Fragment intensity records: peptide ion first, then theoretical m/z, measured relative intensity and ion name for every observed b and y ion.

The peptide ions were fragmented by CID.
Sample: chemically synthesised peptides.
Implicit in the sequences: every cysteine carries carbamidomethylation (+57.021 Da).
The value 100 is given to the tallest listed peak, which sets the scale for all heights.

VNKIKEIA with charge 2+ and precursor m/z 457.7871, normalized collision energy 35
203.139 ... 8% "y(2)" / 214.119 ... 19% "b(2)" / 228.152 ... 1% "b(4)++"
292.200 ... 3% "b(5)++" / 332.182 ... 3% "y(3)" / 342.214 ... 11% "b(3)"
351.231 ... 13% "y(6)++" / 356.721 ... 4% "b(6)++" / 408.253 ... 43% "y(7)++"
413.263 ... 100% "b(7)++" / 460.277 ... 3% "y(4)" / 573.361 ... 44% "y(5)"
583.393 ... 7% "b(5)" / 701.456 ... 45% "y(6)" / 712.435 ... 11% "b(6)"
815.499 ... 9% "y(7)" / 825.519 ... 5% "b(7)"

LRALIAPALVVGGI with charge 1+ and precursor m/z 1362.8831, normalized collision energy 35
567.398 ... 3% "b(5)" / 638.435 ... 4% "b(6)" / 725.456 ... 4% "y(8)"
735.488 ... 1% "b(7)" / 796.493 ... 2% "y(9)" / 806.525 ... 2% "b(8)"
919.609 ... 3% "b(9)" / 1018.677 ... 4% "b(10)" / 1117.746 ... 3% "b(11)"
1174.767 ... 4% "b(12)" / 1231.788 ... 8% "b(13)" / 1249.799 ... 100% "y(13)"

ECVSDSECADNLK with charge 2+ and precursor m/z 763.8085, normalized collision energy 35
260.197 ... 4% "y(2)" / 290.081 ... 9% "b(2)" / 374.240 ... 14% "y(3)"
389.149 ... 6% "b(3)" / 476.181 ... 3% "b(4)" / 489.267 ... 32% "y(4)"
526.222 ... 4% "y(9)++" / 560.304 ... 28% "y(5)" / 569.738 ... 9% "y(10)++"
591.208 ... 6% "b(5)" / 619.272 ... 16% "y(11)++" / 678.240 ... 6% "b(6)"
699.287 ... 49% "y(12)++" / 720.334 ... 84% "y(6)" / 807.283 ... 6% "b(7)"
849.377 ... 27% "y(7)" / 936.409 ... 57% "y(8)" / 967.313 ... 5% "b(8)"
1038.350 ... 5% "b(9)" / 1051.436 ... 41% "y(9)" / 1138.468 ... 100% "y(10)"
1153.377 ... 5% "b(10)" / 1237.536 ... 24% "y(11)" / 1267.420 ... 3% "b(11)"
1380.504 ... 4% "b(12)"

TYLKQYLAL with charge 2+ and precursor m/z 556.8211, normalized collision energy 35
203.139 ... 18% "y(2)" / 265.118 ... 20% "b(2)" / 316.223 ... 4% "y(3)"
378.202 ... 10% "b(3)" / 399.213 ... 1% "b(6)++" / 424.766 ... 2% "y(7)++"
455.755 ... 20% "b(7)++" / 479.286 ... 4% "y(4)" / 491.274 ... 100% "b(8)++"
506.297 ... 7% "b(4)" / 607.345 ... 4% "y(5)" / 634.356 ... 5% "b(5)"
735.440 ... 21% "y(6)" / 797.419 ... 13% "b(6)" / 848.524 ... 55% "y(7)"
910.503 ... 67% "b(7)" / 981.540 ... 31% "b(8)"

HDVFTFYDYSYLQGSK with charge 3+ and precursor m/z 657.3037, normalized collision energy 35
234.145 ... 5% "y(2)" / 253.093 ... 1% "b(2)" / 291.166 ... 44% "y(3)"
348.190 ... 4% "y(6)++" / 352.162 ... 1% "b(3)" / 374.177 ... 4% "b(6)++"
391.706 ... 4% "y(7)++" / 419.225 ... 38% "y(4)" / 455.708 ... 27% "b(7)++"
473.237 ... 29% "y(8)++" / 499.230 ... 14% "b(4)" / 513.222 ... 20% "b(8)++"
530.751 ... 21% "y(9)++" / 532.309 ... 59% "y(5)" / 594.753 ... 71% "b(9)++"
600.278 ... 26% "b(5)" / 612.283 ... 53% "y(10)++" / 638.269 ... 98% "b(10)++"
685.817 ... 6% "y(11)++" / 695.372 ... 68% "y(6)" / 719.801 ... 15% "b(11)++"
736.341 ... 3% "y(12)++" / 747.346 ... 99% "b(6)" / 776.343 ... 91% "b(12)++"
782.404 ... 100% "y(7)" / 809.875 ... 2% "y(13)++" / 840.372 ... 28% "b(13)++"
859.409 ... 6% "y(14)++" / 868.883 ... 39% "b(14)++" / 910.409 ... 33% "b(7)"
912.399 ... 74% "b(15)++" / 916.923 ... 3% "y(15)++" / 945.468 ... 36% "y(8)"
1025.436 ... 80% "b(8)" / 1060.495 ... 32% "y(9)" / 1188.500 ... 11% "b(9)"
1223.558 ... 7% "y(10)" / 1275.532 ... 6% "b(10)" / 1438.595 ... 8% "b(11)"

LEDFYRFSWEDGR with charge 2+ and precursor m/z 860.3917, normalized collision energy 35
347.167 ... 8% "y(3)" / 358.161 ... 3% "b(3)" / 476.210 ... 2% "y(4)"
526.749 ... 1% "y(8)++" / 608.281 ... 1% "y(9)++" / 662.289 ... 4% "y(5)"
681.815 ... 100% "y(10)++" / 739.328 ... 51% "y(11)++" / 749.321 ... 9% "y(6)"
803.850 ... 2% "y(12)++" / 824.394 ... 9% "b(6)" / 896.390 ... 18% "y(7)"
971.462 ... 2% "b(7)" / 1058.494 ... 4% "b(8)" / 1244.573 ... 3% "b(9)"
1373.616 ... 15% "b(10)" / 1488.643 ... 90% "b(11)" / 1545.664 ... 2% "b(12)"

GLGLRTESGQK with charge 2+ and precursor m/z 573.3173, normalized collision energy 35
171.113 ... 2% "b(2)" / 228.134 ... 6% "b(3)" / 275.171 ... 2% "y(2)"
332.193 ... 9% "y(3)" / 341.218 ... 3% "b(4)" / 407.725 ... 2% "b(8)++"
419.225 ... 74% "y(4)" / 436.235 ... 3% "b(9)++" / 459.754 ... 3% "y(8)++"
488.265 ... 27% "y(9)++" / 497.319 ... 14% "b(5)" / 500.265 ... 4% "b(10)++"
544.807 ... 5% "y(10)++" / 548.267 ... 5% "y(5)" / 598.367 ... 6% "b(6)"
649.315 ... 13% "y(6)" / 727.410 ... 100% "b(7)" / 805.416 ... 14% "y(7)"
814.442 ... 22% "b(8)" / 871.463 ... 33% "b(9)" / 918.500 ... 1% "y(8)"
975.522 ... 14% "y(9)" / 999.522 ... 92% "b(10)"

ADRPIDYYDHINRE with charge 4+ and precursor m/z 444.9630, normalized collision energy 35
187.071 ... 4% "b(2)" / 277.158 ... 5% "b(5)++" / 316.151 ... 1% "y(7)+++"
334.677 ... 29% "y(5)++" / 343.172 ... 8% "b(3)" / 392.191 ... 10% "y(6)++"
408.848 ... 14% "y(9)+++" / 416.203 ... 14% "b(7)++" / 418.204 ... 5% "y(3)"
453.882 ... 4% "b(11)+++" / 473.723 ... 28% "y(7)++" / 478.893 ... 4% "y(11)+++"
531.289 ... 62% "y(4)" / 553.309 ... 9% "b(5)" / 555.254 ... 51% "y(8)++"
569.269 ... 100% "y(13)+++" / 612.768 ... 46% "y(9)++" / 623.778 ... 2% "b(10)++"
668.336 ... 11% "b(6)" / 669.310 ... 7% "y(10)++"

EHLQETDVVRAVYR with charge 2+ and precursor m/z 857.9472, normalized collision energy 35
267.109 ... 3% "b(2)" / 338.182 ... 3% "y(2)" / 380.193 ... 8% "b(3)"
508.251 ... 14% "b(4)" / 539.804 ... 3% "y(9)++" / 604.325 ... 3% "y(10)++"
637.294 ... 6% "b(5)" / 668.354 ... 6% "y(11)++" / 724.896 ... 11% "y(12)++"
763.457 ... 6% "y(6)" / 793.426 ... 100% "y(13)++" / 862.526 ... 11% "y(7)"
977.553 ... 3% "y(8)" / 1051.505 ... 3% "b(9)" / 1078.600 ... 11% "y(9)"
1207.607 ... 6% "b(10)" / 1377.712 ... 3% "b(12)" / 1540.775 ... 8% "b(13)"

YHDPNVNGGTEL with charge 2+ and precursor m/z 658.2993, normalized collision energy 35
261.145 ... 2% "y(2)" / 301.130 ... 3% "b(2)" / 362.192 ... 2% "y(3)"
416.156 ... 9% "b(3)" / 419.214 ... 3% "y(4)" / 476.235 ... 6% "y(5)"
477.707 ... 4% "b(9)++" / 528.231 ... 9% "b(10)++" / 590.278 ... 18% "y(6)"
592.752 ... 100% "b(11)++" / 627.252 ... 19% "b(5)" / 689.346 ... 4% "y(7)"
726.321 ... 30% "b(6)" / 840.363 ... 9% "b(7)" / 897.385 ... 4% "b(8)"
900.442 ... 4% "y(9)" / 954.406 ... 2% "b(9)" / 1015.469 ... 2% "y(10)"
1055.454 ... 6% "b(10)" / 1184.497 ... 3% "b(11)"

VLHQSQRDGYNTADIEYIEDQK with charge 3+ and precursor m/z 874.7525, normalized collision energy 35
275.171 ... 3% "y(2)" / 347.188 ... 9% "b(6)++" / 350.219 ... 9% "b(3)"
390.198 ... 15% "y(3)" / 398.198 ... 9% "y(6)++" / 425.238 ... 3% "b(7)++"
462.719 ... 3% "y(7)++" / 478.277 ... 9% "b(4)" / 482.752 ... 6% "b(8)++"
519.241 ... 24% "y(4)" / 565.309 ... 6% "b(5)" / 576.775 ... 6% "y(9)++"
592.794 ... 18% "b(10)++" / 612.293 ... 9% "y(10)++" / 632.325 ... 24% "y(5)"
649.815 ... 21% "b(11)++" / 662.817 ... 6% "y(11)++" / 693.368 ... 12% "b(6)"
700.339 ... 50% "b(12)++" / 719.838 ... 18% "y(12)++" / 735.858 ... 50% "b(13)++"
793.371 ... 100% "b(14)++" / 795.388 ... 35% "y(6)" / 801.370 ... 18% "y(13)++"
849.469 ... 41% "b(7)" / 887.394 ... 9% "y(15)++" / 914.435 ... 44% "b(16)++"
924.431 ... 32% "y(7)" / 964.496 ... 6% "b(8)" / 965.445 ... 12% "y(16)++"
995.966 ... 26% "b(17)++" / 1021.517 ... 12% "b(9)" / 1029.474 ... 9% "y(17)++"
1037.515 ... 35% "y(8)" / 1052.508 ... 32% "b(18)++" / 1072.990 ... 29% "y(18)++"
1117.030 ... 12% "b(19)++" / 1137.019 ... 35% "y(19)++" / 1152.542 ... 38% "y(9)"
1174.543 ... 53% "b(20)++" / 1184.581 ... 12% "b(10)" / 1205.549 ... 26% "y(20)++"
1223.579 ... 21% "y(10)" / 1238.572 ... 21% "b(21)++" / 1262.091 ... 9% "y(21)++"
1324.627 ... 6% "y(11)" / 1438.670 ... 12% "y(12)"

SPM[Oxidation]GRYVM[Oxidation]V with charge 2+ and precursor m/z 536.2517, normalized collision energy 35
185.092 ... 2% "b(2)" / 265.122 ... 17% "y(2)" / 364.190 ... 2% "y(3)"
404.195 ... 4% "b(7)++" / 444.209 ... 15% "y(7)++" / 477.712 ... 100% "b(8)++"
492.736 ... 18% "y(8)++" / 527.253 ... 28% "y(4)" / 545.250 ... 3% "b(5)"
683.354 ... 1% "y(5)" / 708.313 ... 5% "b(6)" / 740.376 ... 12% "y(6)"
807.382 ... 33% "b(7)" / 887.411 ... 8% "y(7)" / 954.417 ... 1% "b(8)"